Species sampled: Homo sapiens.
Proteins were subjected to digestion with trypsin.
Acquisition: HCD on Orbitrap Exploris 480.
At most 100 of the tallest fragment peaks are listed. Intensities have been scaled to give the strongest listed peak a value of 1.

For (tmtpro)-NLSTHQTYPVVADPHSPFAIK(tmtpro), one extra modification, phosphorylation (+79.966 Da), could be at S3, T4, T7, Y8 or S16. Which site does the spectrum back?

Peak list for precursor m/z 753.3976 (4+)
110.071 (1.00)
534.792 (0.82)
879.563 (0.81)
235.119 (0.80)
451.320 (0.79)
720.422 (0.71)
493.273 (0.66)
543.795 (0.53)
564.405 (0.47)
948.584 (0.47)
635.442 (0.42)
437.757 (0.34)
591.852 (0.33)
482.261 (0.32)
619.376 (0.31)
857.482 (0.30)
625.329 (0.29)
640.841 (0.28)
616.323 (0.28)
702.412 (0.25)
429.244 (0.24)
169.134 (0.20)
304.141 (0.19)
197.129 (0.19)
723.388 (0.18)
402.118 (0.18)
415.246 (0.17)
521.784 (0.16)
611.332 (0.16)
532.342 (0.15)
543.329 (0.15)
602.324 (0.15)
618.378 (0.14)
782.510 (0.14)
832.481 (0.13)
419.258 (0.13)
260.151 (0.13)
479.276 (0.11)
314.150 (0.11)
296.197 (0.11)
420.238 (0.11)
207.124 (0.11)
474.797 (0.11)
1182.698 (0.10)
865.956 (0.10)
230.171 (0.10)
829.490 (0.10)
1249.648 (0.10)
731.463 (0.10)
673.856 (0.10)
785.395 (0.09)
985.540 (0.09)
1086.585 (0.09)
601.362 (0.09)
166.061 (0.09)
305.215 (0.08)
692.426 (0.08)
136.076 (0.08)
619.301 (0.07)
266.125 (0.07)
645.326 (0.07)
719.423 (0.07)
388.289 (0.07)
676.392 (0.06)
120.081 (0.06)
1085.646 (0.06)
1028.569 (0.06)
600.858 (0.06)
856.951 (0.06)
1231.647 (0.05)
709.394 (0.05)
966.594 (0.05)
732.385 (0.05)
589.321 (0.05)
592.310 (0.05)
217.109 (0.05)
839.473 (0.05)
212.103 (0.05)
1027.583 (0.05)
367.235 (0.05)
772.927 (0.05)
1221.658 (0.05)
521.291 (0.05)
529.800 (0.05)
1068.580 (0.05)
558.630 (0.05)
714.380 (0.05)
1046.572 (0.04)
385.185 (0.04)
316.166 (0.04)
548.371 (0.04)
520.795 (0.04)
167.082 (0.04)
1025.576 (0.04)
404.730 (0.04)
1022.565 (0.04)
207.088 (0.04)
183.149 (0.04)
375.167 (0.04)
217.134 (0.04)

Localized to S16: (tmtpro)-NLSTHQTYPVVADPHS(ph)PFAIK(tmtpro). The modification must be on S16, not on Y8, to fit b(8)^2 at 625.329, y(8)^2 at 640.841 and b(10)^2 at 723.388. Putting the modification on S16 matches b(7)^2 at 543.795, b(8)^2 at 625.329 and y(8)^2 at 640.841; putting it on T7 does not. The site that agrees with b(6)^2 at 493.273, b(7)^2 at 543.795 and b(4) at 720.422 is S16 and not T4.

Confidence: 99%
Fragment matches:
110.071 imm H
120.081 imm F
136.076 imm Y
169.134 internal-PV-CO
197.129 internal-PV
207.124 internal-PH-CO
235.119 internal-PH
266.125 internal-HQ
296.197 internal-PVV
305.215 tag ion
316.166 internal-PFA
367.235 internal-PVVA
402.118 internal-PHS(ph)
419.258 b(1)
420.238 b(5)-H2O^2
429.244 b(5)^2
451.320 y(1)
474.797 y(6)-H3PO4^2
482.261 internal-PVVAD
493.273 b(6)^2
532.342 b(2)
534.792 b(7)-H2O^2
543.329 y(7)-H3PO4^2
543.795 b(7)^2
564.405 y(2)
591.852 y(8)-H3PO4^2
592.310 y(7)^2
601.362 b(3)-H2O
616.323 b(8)-H2O^2
619.376 b(3)
625.329 b(8)^2
635.442 y(3)
640.841 y(8)^2
673.856 b(9)^2
692.426 a(4)
702.412 b(4)-H2O
714.380 b(10)-H2O^2
720.422 b(4)
723.388 b(10)^2
772.927 b(11)^2
782.510 y(4)
829.490 a(5)
832.481 y(13)-H3PO4^2
839.473 b(5)-H2O
856.951 b(13)-H2O^2
857.482 b(5)
865.956 b(13)^2
879.563 y(5)
948.584 y(6)-H3PO4
985.540 b(6)
1046.572 y(6)
1068.580 b(7)-H2O
1085.646 y(7)-H3PO4
1086.585 b(7)
1182.698 y(8)-H3PO4
1221.658 a(8)
1231.647 b(8)-H2O
1249.648 b(8)